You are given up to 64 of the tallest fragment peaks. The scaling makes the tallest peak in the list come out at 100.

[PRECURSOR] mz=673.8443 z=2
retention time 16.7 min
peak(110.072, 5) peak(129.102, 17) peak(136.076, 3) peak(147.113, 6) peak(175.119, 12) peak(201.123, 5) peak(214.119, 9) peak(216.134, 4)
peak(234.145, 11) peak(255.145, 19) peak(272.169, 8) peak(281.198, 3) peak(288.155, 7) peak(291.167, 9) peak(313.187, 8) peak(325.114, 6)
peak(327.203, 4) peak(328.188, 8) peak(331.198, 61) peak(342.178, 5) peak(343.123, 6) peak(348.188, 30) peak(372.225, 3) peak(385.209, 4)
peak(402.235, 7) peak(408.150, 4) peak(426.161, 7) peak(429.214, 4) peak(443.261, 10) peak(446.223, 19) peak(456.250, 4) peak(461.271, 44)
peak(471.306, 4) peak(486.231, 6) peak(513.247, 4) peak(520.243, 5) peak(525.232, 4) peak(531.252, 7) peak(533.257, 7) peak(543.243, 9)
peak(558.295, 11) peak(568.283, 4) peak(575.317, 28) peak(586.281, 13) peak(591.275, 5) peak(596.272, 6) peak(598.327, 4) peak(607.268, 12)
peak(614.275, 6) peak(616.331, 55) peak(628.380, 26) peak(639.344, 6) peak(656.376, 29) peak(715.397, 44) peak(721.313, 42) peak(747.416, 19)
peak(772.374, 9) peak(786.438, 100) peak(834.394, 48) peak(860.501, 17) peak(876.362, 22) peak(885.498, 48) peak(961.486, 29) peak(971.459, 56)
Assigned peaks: 147.113 (y1), 234.145 (y2), 331.198 (y3), 446.223 (y4), 616.331 (y6), 715.397 (y7), 786.438 (y8), 885.498 (y9), 443.261 (y9^2), 129.102 (y1-H2O), 216.134 (y2-H2O), 313.187 (y3-H2O), 598.327 (y6-H2O), 385.209 (y8-NH3^2), 343.123 (b4-H2O), 543.243 (b6-H2O), 614.275 (b7-H2O), 288.155 (internal-STV), 327.203 (internal-VAVG)
Interpretation: TN(deam)GSTVAVGIDPSK (99%)
Formula: C56H95N15O23 | Share of listed intensity explained: 41% | Bonds covered: 8 of 13 | From protein: KOW domain-containing protein (PPAR00522_LOCUS8717, A0A7S0UUH6) | Residues: 89-102 | Neutral mass: 1345.674 Da | Order not shown by the fragments: T1-T5, G9-I10

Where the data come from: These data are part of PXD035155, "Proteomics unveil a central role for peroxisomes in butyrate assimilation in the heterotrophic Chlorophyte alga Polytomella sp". The sample was sourced from Polytomella sp. SAG 198.80. Conditions of this sample: strain: SAG 198.80; material: cells; medium: HBP medium with butyrate (1 gC/L); time: exponential growth phase. Digestion enzyme: trypsin. Which instrument? Q Exactive HF.